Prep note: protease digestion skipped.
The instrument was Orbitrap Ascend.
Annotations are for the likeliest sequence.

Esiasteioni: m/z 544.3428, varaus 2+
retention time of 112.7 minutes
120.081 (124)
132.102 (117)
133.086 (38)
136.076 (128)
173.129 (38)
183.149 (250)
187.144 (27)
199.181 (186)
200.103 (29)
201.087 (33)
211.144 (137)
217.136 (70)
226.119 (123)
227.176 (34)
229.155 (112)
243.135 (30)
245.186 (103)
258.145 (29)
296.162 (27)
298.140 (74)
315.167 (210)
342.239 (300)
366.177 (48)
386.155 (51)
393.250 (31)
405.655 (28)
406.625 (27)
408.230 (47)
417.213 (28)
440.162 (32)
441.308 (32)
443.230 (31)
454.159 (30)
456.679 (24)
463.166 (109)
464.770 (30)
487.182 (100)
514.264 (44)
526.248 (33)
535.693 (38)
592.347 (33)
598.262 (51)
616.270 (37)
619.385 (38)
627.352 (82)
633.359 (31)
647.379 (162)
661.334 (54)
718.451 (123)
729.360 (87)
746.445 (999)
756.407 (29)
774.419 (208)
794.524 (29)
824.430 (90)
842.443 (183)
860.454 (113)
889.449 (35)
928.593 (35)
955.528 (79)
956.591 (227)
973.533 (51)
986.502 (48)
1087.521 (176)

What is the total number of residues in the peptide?
It contains 9 residues.

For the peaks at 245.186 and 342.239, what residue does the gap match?
Here the gap is 97.053, a match for proline (P) with its residue mass of 97.053.

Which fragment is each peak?
132.102 = y1, 245.186 = y2, 342.239 = y3, 441.308 = y4, 258.145 = b2, 647.379 = b5, 746.445 = b6, 956.591 = b8, 227.176 = y2-H2O, 619.385 = a5, 718.451 = a6, 928.593 = a8, 136.076 = imm. Y

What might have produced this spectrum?
KELLYVPLI (0.99)

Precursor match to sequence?
The error is +2.0 ppm relative to the theoretical m/z of 544.3417.

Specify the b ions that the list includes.
b2, b5, b6 and b8.